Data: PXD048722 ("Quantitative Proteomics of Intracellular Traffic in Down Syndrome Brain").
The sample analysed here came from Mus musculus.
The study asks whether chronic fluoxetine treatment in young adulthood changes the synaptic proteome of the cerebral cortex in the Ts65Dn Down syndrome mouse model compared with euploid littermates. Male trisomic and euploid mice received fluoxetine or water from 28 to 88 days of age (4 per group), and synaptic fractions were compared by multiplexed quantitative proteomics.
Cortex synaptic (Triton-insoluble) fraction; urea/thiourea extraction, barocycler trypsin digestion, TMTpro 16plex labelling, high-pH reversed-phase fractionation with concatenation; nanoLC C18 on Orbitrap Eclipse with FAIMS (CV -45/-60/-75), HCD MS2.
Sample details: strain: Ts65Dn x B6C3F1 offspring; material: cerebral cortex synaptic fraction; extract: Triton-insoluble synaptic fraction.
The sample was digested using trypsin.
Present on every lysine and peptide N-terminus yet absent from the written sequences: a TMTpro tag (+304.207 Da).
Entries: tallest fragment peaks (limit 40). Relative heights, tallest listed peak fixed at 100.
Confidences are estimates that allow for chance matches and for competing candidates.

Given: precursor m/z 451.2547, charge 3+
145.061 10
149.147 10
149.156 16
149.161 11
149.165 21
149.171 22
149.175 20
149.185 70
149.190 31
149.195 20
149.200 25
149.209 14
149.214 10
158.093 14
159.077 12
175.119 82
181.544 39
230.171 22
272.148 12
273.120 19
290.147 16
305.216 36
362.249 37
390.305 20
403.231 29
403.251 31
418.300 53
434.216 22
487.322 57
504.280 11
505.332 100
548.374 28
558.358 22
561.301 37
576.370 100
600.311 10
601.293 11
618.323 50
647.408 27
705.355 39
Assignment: LSAASGGTLDR
How sure: 99%
Mods: only the fixed ones; Elemental formula: C50[13C]7H99N15[15N]2O20; Calculated monoisotopic mass: 1350.7428 Da; Error: -0.4 ppm; Matched intensity: 65%; Bond coverage: 10 of 10; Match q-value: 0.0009; Order not shown by the fragments: none
Assignments:
505.332: b2
576.370: b3
175.119: y1
487.322: b2-H2O
418.300: b1
618.323: y6
705.355: y7
561.301: y5
305.216: whole tag
403.231: y3
548.374: a3
647.408: b4
558.358: b3-H2O
390.305: a1
273.120: y2-NH3
290.147: y2
158.093: y1-NH3
159.077: SA internal
272.148: y5-H2O^2
504.280: y4
601.293: y6-NH3
600.311: y6-H2O
145.061: SG internal